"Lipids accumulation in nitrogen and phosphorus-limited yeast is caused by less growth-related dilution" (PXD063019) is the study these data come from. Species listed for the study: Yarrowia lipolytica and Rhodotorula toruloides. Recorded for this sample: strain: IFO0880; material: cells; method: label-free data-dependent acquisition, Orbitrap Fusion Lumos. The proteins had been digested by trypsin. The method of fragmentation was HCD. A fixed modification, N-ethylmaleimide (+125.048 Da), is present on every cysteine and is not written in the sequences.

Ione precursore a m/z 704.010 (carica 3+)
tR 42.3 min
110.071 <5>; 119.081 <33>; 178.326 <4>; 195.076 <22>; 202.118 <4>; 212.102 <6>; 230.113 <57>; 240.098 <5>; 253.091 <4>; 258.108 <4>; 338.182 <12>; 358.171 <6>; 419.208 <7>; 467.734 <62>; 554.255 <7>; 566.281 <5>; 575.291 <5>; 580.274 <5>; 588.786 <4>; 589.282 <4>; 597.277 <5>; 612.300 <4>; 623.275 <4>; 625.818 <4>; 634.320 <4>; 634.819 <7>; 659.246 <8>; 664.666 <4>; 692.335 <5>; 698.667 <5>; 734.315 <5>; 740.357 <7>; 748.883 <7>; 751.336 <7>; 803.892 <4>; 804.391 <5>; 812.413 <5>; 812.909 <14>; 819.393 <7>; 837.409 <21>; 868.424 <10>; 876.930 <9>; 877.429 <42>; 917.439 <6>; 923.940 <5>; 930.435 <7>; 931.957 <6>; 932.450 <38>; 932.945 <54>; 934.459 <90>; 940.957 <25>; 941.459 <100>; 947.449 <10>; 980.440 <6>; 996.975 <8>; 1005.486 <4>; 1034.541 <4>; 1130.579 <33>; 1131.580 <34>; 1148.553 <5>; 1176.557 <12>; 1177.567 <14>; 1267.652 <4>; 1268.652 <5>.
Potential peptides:
1) TQQEQIDHPVPPSVSEYR (confidence 0.99)
Explained intensity: 64% | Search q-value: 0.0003 | Neutral mass: 2109.008 Da
Assigned peaks:
* 110.071 = imm. H
* 202.118 = a(2)
* 212.102 = b(2)-H2O
* 230.113 = b(2)
* 240.098 = int QE-H2O
* 253.091 = int DH
* 258.108 = int QE
* 338.182 = y(2)
* 358.171 = b(3)
* 419.208 = y(7) 2+
* 467.734 = y(8) 2+
* 554.255 = y(4)
* 580.274 = b(10)-NH3 2+
* 588.786 = b(10) 2+
* 634.320 = y(11) 2+
* 740.357 = y(6)
* 803.892 = y(14)-NH3 2+
* 804.391 = y(14)-NH3 2+ M+1
* 812.413 = y(14) 2+
* 819.393 = y(7)-H2O
* 837.409 = y(7)
* 868.424 = y(15)-NH3 2+
* 876.930 = y(15) 2+
* 917.439 = y(8)-NH3
* 931.957 = y(16)-H2O 2+
* 932.450 = y(16)-NH3 2+
* 932.945 = y(16)-NH3 2+ M+1
* 934.459 = y(8)
* 940.957 = y(16) 2+
* 980.440 = b(8)
* 1130.579 = y(10)
* 1131.580 = y(10) M+1
* 1176.557 = b(10)
* 1177.567 = b(10) M+1
* 1267.652 = y(11)
* 1268.652 = y(11) M+1